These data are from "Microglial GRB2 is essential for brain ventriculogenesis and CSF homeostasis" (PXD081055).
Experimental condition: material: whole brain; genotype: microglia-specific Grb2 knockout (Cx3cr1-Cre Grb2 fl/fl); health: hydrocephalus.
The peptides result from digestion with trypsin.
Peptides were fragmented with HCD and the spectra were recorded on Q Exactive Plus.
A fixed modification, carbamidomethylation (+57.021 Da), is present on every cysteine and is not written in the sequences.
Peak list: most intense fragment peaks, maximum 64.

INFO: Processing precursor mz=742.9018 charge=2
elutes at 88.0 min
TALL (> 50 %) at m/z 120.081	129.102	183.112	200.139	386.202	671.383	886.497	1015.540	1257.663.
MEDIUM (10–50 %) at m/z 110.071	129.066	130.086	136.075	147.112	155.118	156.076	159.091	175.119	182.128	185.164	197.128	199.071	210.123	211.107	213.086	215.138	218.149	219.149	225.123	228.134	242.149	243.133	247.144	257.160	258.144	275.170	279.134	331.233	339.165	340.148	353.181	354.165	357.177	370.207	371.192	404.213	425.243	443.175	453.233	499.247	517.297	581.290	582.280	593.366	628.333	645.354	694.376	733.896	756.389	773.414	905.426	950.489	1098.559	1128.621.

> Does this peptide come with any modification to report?
No.

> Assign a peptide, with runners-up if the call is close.
QVELELQQIEQK
Estimated confidence: firm, 99%

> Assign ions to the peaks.
* 200.14 = a(2)+
* 129.10 = y(1)-H2O+
* 886.50 = y(7)+
* 1015.54 = y(8)+
* 1257.66 = y(10)+
* 386.20 = y(3)-H2O+
* 733.90 = prec-H2O++
* 340.15 = b(3)-NH3+
* 147.11 = y(1)+
* 243.13 = int EL
* 517.30 = y(4)+
* 211.11 = b(2)-NH3+
* 773.41 = y(6)+
* 228.13 = b(2)+
* 1128.62 = y(9)+
* 339.17 = b(3)-H2O+
* 210.12 = b(2)-H2O+
* 404.21 = y(3)+
* 645.35 = y(5)+
* 130.09 = y(1)-NH3+
* 357.18 = b(3)+
* 756.39 = y(6)-NH3+
* 275.17 = y(2)+
* 215.14 = int EL-CO
* 258.14 = y(2)-NH3+
* 581.29 = b(5)-H2O+
* 453.23 = b(4)-NH3+
* 582.28 = b(5)-NH3+
* 353.18 = int ELQ-H2O
* 257.16 = y(2)-H2O+
* 950.49 = b(8)-H2O+
* 371.19 = int ELQ
* 242.15 = int LQ
* 628.33 = y(5)-NH3+
* 370.21 = int LQQ
* 694.38 = b(6)-H2O+
* 225.12 = int EL-H2O
* 499.25 = int ELQQ

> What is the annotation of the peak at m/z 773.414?
The peak at m/z 773.414 is the ion y(6)+, which here means the last 6 residues (QQIEQK), charge 1+.

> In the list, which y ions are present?
y1, y2, y3, y4, y5, y6, y7, y8, y9 and y10.

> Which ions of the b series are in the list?
b2 and b3.

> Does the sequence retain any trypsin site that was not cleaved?
No missed sites.